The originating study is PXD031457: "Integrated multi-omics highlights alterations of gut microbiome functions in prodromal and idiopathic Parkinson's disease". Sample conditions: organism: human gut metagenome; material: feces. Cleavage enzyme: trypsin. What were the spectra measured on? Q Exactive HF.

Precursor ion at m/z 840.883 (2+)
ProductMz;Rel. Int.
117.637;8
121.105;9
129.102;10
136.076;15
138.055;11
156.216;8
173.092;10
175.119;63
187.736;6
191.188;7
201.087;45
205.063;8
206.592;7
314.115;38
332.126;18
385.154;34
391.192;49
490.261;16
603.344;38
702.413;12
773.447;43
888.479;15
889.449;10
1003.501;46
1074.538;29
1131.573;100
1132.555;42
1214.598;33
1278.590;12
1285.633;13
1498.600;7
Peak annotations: 175.12 (y1 +R), 391.19 (y3 +TD), 490.26 (y4 +V), 603.34 (y5 +L), 702.41 (y6 +V), 773.45 (y7 +A), 888.48 (y8 +D), 1003.50 (y9 +D), 1074.54 (y10 +A), 1278.59 (y12 +M[Oxidation]G), 201.09 (b2 +EA), 332.13 (b3 +M), 1214.60 (y12-CH4SO), 1285.63 (y13-CH4SO), 314.12 (b3-H2O), 385.15 (b4-H2O), 173.09 (a2), 205.06 (internal M[Oxidation]G)
What it could be:
- EAMAM[Oxidation]GADDAVLVTDR | very high, 99%
Modifications: oxidation on M5
Intensity explained: 68%
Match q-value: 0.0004
Measured neutral mass: 1679.751 Da
Stretches of unproven order: E1-A2, M5-G6, T14-D15